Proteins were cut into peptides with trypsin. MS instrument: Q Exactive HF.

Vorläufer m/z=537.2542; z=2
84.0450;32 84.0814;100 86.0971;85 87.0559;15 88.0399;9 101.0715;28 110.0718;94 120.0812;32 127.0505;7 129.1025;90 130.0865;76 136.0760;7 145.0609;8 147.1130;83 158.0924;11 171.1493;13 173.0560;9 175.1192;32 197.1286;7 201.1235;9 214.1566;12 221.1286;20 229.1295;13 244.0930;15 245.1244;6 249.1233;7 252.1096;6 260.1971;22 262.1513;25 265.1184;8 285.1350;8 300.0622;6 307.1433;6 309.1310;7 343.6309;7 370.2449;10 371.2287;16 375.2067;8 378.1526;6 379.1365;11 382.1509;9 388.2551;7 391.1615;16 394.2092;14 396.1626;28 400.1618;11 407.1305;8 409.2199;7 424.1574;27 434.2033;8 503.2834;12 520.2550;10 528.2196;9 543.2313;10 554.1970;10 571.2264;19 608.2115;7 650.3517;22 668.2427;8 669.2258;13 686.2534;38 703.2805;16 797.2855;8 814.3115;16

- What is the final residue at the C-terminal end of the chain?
  Lysine (K).

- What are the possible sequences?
  DGNHFDQLK
Confidence: 99%

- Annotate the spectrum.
  imm(Q-NH3) 84.0450
imm(K-NH3) 84.0814
imm(L/I) 86.0971
imm(N) 87.0559
a1 88.0399
imm(Q) 101.0715
imm(H) 110.0718
imm(F) 120.0812
y1-H2O 129.1025
y1-NH3 130.0865
a2 145.0609
y1 147.1130
b2 173.0560
int DQ 244.0930
int NH 252.1096
y2 260.1971
int HF 285.1350
int GNH 309.1310
b6 2+ 343.6309
y3-H2O 370.2449
y3-NH3 371.2287
y3 388.2551
int FDQ 391.1615
y6 2+ 394.2092
a4 396.1626
int HFD 400.1618
b4-NH3 407.1305
b4 424.1574
y4 503.2834
int HFDQ 528.2196
a5 543.2313
b5-NH3 554.1970
b5 571.2264
y5 650.3517
b6-H2O 668.2427
b6-NH3 669.2258
b6 686.2534
b7-NH3 797.2855
b7 814.3115